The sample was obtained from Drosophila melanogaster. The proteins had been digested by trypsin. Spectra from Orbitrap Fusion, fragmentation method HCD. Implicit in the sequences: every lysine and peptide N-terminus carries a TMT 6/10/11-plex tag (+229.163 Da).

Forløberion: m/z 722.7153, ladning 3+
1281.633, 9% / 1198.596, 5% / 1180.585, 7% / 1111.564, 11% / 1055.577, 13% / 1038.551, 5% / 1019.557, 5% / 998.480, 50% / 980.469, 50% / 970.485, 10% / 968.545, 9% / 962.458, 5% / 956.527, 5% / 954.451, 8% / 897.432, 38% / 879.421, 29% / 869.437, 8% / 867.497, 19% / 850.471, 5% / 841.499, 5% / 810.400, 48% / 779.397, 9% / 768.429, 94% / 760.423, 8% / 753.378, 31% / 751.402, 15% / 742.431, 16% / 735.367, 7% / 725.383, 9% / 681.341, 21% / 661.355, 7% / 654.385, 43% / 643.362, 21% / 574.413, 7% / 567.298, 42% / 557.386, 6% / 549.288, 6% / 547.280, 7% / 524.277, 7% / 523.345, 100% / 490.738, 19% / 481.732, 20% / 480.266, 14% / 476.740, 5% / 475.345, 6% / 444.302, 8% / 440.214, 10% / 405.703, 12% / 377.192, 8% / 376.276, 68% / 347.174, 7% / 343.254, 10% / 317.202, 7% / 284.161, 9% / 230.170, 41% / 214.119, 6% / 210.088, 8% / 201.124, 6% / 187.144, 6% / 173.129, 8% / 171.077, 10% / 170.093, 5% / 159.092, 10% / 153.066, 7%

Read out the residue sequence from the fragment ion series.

The precursor's neutral mass is 2165.124 Da, given m/z 722.7153 and charge 3+.

Beginning at water plus a proton (19.018), read the y ions from the C-terminus:
y1 376.276: +357.258 = K(+229.16)
y2 523.345: +147.069 = F
y3 654.385: +131.040 = M
y4 768.429: +114.044 = N
y5 867.497: +99.068 = V
y6 968.545: +101.048 = T
y7 1055.577: +87.032 = S
Last y ion to MH+: 1110.55 = a gap, not read here

b ladder as read from the N-terminus, with a proton (1.007) as the base:
b1 317.202: +316.195 = S with the terminal +229.16
b2 480.266: +163.064 = Y
b3 567.298: +87.032 = S
b4 753.378: +186.080 = W
b5 810.400: +57.022 = G
b6 897.432: +87.032 = S
b7 998.480: +101.048 = T
b8 1111.564: +113.084 = L/I
b9 1198.596: +87.032 = S

Answer: the peptide is SYSWGSTLSTVNMFK, with calculated mass 2165.123 Da. The mass differences alone cannot distinguish L from I.

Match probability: 0.99
Assigned peaks:
imm(W)	159.092
internal LS-CO	173.129
internal LS	201.124
internal VN	214.119
tag ion	230.170
b1	317.202
y1	376.276
b2	480.266
y2	523.345
b3-H2O	549.288
b3	567.298
y3	654.385
a4	725.383
b4-H2O	735.367
y4-NH3	751.402
b4	753.378
y4	768.429
b5	810.400
y5-NH3	850.471
y5	867.497
a6	869.437
b6-H2O	879.421
b6	897.432
y6	968.545
a7	970.485
b7-H2O	980.469
b7	998.480
y7-NH3	1038.551
y7	1055.577
b8	1111.564
b9-H2O	1180.585
b9	1198.596
b10-H2O	1281.633